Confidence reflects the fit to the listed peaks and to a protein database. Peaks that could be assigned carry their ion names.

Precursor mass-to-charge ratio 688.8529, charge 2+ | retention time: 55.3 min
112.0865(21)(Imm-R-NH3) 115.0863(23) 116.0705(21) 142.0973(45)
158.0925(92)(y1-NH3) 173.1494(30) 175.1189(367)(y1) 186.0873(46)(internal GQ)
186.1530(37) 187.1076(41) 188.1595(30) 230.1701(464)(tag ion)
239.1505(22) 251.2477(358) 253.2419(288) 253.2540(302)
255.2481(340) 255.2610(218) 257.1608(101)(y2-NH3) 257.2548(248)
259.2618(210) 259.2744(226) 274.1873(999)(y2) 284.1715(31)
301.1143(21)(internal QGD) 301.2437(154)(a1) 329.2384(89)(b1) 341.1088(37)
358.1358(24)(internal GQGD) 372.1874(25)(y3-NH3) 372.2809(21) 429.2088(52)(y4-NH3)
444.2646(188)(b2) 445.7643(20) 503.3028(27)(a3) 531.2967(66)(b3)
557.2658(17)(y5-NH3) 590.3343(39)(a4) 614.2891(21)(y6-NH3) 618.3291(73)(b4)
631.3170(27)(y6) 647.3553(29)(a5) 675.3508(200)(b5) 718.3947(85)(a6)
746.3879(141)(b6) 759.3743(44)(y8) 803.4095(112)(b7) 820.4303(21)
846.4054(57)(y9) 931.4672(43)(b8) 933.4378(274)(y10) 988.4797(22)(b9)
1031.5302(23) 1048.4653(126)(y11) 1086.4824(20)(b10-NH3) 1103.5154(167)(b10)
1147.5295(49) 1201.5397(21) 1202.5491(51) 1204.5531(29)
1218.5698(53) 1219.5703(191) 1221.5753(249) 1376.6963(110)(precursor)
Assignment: [TMT6plex]-VDSSGAGQGDVR (0.99)
Mods: a TMT 6/10/11-plex tag on the N-terminus
Elemental formula: C52[13C]4H94N17[15N]O22
Monoisotopic mass: 1375.6895 Da
Matched intensity: 57%
Bond coverage: 11 of 11
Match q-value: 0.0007
From protein: Filamin (MGAL_10B000650, A0A8B6DL76)
Position in protein: 455-466
Species: Mytilus galloprovincialis
Observed mass: 1375.691 Da
Order not shown by the fragments: none

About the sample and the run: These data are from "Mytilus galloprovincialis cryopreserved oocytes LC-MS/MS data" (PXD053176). organism=Mytilus galloprovincialis. Conditions of this sample: material: oocytes; multiplexed conditions: seawater control, DMSO 1.5 M, ethylene glycol 1.5 M, each cryoprotectant with flash freezing or monitored slow freezing; fraction: 1. Digested with trypsin. Data were collected on LTQ Orbitrap Elite.